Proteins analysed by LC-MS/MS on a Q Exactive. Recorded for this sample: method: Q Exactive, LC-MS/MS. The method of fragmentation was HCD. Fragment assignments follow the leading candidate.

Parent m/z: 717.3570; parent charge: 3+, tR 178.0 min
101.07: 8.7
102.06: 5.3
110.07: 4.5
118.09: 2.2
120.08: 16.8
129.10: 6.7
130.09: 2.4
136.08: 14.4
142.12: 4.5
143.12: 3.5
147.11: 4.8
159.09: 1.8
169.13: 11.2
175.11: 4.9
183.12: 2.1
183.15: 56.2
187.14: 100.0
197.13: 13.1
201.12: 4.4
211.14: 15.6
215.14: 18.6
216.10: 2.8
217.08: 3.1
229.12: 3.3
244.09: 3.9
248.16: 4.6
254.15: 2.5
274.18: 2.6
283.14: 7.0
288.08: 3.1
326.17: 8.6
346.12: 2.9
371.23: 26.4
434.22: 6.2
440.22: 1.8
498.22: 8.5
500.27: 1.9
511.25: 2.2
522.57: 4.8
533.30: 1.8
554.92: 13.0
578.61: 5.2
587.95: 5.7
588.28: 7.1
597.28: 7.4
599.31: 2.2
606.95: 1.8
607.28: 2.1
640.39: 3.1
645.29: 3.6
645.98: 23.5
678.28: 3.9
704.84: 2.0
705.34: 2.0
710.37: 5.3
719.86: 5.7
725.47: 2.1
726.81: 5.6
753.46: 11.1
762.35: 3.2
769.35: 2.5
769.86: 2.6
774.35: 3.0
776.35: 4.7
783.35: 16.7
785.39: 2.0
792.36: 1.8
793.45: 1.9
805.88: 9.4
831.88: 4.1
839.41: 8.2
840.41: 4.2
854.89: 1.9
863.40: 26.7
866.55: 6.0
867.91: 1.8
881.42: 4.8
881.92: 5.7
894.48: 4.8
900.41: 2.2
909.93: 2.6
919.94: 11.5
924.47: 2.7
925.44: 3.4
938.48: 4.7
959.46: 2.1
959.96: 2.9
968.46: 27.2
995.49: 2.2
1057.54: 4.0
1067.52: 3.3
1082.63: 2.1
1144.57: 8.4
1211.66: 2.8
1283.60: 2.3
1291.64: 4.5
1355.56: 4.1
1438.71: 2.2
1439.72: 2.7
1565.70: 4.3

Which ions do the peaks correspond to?
- 102.06: imm. E
- 110.07: imm. H
- 118.09: y1
- 120.08: imm. F
- 136.08: imm. Y
- 175.11: y2
- 183.15: internal IP-CO
- 187.14: a2
- 197.13: b2-H2O
- 201.12: internal ID-CO
- 211.14: internal IP
- 215.14: b2
- 229.12: internal ID
- 254.15: internal PVG
- 274.18: y3
- 288.08: internal DGD
- 326.17: internal PID
- 371.23: y4
- 498.22: internal PIDGD
- 500.27: y5
- 645.29: internal PIDGDF
- 645.98: y17 3+
- 719.86: y12 2+
- 805.88: y14 2+
- 863.40: y15 2+
- 881.42: b15-H2O 2+
- 881.92: b15-H2O 2+ 13C
- 894.48: y8
- 919.94: y16 2+
- 959.46: y17-H2O 2+
- 959.96: y17-NH3 2+
- 968.46: y17 2+
- 1057.54: y9
- 1144.57: y10
- 1291.64: y11
- 1438.71: y12
- 1439.72: y12 13C

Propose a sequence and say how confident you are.
TIPIDGDFFSYTRHEPVGV
Confidence: 99%
Lower-ranked matches: nothing close